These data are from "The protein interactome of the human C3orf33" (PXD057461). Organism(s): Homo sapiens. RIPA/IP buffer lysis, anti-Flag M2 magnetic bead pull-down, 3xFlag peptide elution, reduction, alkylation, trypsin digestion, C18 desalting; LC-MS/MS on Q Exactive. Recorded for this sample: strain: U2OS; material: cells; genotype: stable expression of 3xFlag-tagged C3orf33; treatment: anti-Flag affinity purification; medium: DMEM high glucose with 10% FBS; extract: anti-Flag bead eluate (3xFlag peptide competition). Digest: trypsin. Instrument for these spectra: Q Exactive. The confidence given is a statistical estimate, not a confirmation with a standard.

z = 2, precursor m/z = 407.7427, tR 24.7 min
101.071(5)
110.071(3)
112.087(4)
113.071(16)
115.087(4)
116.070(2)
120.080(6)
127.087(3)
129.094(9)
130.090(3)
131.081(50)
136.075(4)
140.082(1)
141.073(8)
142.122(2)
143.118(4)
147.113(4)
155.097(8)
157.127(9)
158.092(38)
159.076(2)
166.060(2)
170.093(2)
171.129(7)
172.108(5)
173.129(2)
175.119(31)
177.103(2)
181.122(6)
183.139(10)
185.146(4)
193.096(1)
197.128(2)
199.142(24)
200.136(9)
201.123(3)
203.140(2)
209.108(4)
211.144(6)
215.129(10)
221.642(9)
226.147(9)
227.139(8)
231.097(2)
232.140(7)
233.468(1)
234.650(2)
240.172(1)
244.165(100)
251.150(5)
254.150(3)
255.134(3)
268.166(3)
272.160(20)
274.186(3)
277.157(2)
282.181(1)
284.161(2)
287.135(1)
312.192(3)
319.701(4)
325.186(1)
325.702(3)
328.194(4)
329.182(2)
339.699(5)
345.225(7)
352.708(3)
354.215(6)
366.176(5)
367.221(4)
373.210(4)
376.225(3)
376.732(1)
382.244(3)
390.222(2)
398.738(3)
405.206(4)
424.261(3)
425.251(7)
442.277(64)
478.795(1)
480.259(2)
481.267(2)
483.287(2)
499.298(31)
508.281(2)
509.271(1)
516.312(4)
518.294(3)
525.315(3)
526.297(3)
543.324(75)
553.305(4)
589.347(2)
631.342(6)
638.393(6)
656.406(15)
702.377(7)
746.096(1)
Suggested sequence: [Carbamidomethyl]-TLTPLGR (probable)
Modifications: carbamidomethylation on the N-terminus | Molecular formula: C35H63N11O11 | Theoretical neutral mass: 813.4709 Da | Precursor mass error: -0.0 ppm | Matched intensity: 58% | Cleavages seen: 6 of 6 | Protein match: Serine/threonine-protein phosphatase PGAM5, mitochondrial (PGAM5, Q96HS1) | Location: 119-125 | Taxon: Homo sapiens | Measured neutral mass: 813.471 Da | Stretches of unproven order: none
Interpreted peaks: 112.087 = immonium R-NH3, 131.081 = a1, 158.092 = y1-NH3, 159.076 = b1, 175.119 = y1, 211.144 = int PL, 221.642 = y4++, 232.140 = y2, 244.165 = a2, 254.150 = b2-H2O, 268.166 = int PLG, 272.160 = b2, 312.192 = int LTP, 319.701 = y6-H2O++, 328.194 = y3-NH3, 345.225 = y3, 373.210 = b3, 398.738 = prec-H2O++, 425.251 = y4-NH3, 442.277 = y4, 525.315 = y5-H2O, 526.297 = y5-NH3, 543.324 = y5, 638.393 = y6-H2O, 656.406 = y6